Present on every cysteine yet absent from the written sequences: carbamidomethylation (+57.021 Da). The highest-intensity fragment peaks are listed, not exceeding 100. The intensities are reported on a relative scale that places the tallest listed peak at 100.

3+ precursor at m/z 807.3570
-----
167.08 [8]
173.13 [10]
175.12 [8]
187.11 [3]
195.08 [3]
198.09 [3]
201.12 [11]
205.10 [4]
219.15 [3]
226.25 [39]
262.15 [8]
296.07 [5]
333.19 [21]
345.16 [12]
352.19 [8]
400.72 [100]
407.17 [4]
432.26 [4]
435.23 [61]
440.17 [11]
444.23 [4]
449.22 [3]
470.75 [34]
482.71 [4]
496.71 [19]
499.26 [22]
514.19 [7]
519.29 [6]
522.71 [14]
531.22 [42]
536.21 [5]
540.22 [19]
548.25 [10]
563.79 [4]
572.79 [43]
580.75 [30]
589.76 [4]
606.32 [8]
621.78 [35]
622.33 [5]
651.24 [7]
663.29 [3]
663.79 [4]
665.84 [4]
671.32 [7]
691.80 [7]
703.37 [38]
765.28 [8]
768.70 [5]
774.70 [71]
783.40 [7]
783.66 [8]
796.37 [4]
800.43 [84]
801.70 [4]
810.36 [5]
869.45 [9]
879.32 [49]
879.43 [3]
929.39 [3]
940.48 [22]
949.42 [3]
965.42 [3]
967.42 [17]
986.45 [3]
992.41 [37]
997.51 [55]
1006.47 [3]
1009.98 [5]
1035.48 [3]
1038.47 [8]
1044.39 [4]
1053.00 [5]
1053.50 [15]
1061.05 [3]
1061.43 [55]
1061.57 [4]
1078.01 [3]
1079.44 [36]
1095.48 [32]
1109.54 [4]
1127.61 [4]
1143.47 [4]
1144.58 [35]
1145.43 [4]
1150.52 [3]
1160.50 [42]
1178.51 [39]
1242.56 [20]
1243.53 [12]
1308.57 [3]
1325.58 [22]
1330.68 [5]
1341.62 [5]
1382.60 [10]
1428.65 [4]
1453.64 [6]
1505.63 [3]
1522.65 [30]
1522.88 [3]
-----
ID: (-17.03)-QASHEDNNLSVFGAS(+79.97)PPSSVASR (99%)
Modifications: cyclisation to pyroglutamate on the N-terminus and phosphorylation on S15 | Formula: C98H151N30O40P | Monoisotopic mass: 2419.0441 Da | Precursor error: +2.1 ppm | Intensity explained: 86% | Backbone bonds with an ion: 19 of 22 | Residues the ladder does not order: Q1-H4
Fragment ions: internal-LS-CO 173.13, y1 175.12, internal-SV 187.11, internal-LS 201.12, internal-FG 205.10, y2 262.15, internal-GAS(+79.97) 296.07, y3 333.19, y7++ 352.19, y8++ 400.72, b4 407.17, y4 432.26, y9-H3PO4++ 435.23, b8++ 440.17, y10-H3PO4++ 470.75, b9++ 496.71, y11-H3PO4++ 499.26, y5 519.29, b10-H2O++ 531.22, b5 536.21, b10++ 540.22, y11++ 548.25, y12-H3PO4++ 572.79, b11-H2O++ 580.75, b11++ 589.76, y6 606.32, y12++ 621.78, y13-H3PO4++ 622.33, b6 651.24, b12++ 663.29, b12++ isotope 663.79, y14-H3PO4++ 665.84, y13++ 671.32, b13++ 691.80, y7 703.37, b7 765.28, precursor-H3PO4+++ 774.70, y8-NH3 783.40, y8 800.43, b16-H3PO4++ 810.36, y9-H3PO4 869.45, b8 879.32, y10-H3PO4 940.48, y9-H2O 949.42, y9 967.42, b9 992.41, y11-H3PO4 997.51, y10 1038.47, b10-H2O 1061.43, b10 1079.44, y11 1095.48, y12-H3PO4 1144.58, a11 1150.52, b11-H2O 1160.50, b11 1178.51, y12 1242.56, b12 1325.58, y14-H3PO4 1330.68, y13 1341.62, b13 1382.60, y14 1428.65, b14 1453.64, b15-H3PO4 1522.65

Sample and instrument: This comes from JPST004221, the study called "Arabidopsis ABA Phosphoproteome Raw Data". The origin of the sample is Arabidopsis thaliana. The peptides come from proteins digested with trypsin. Recorded with HCD fragmentation (instrument: Q Exactive).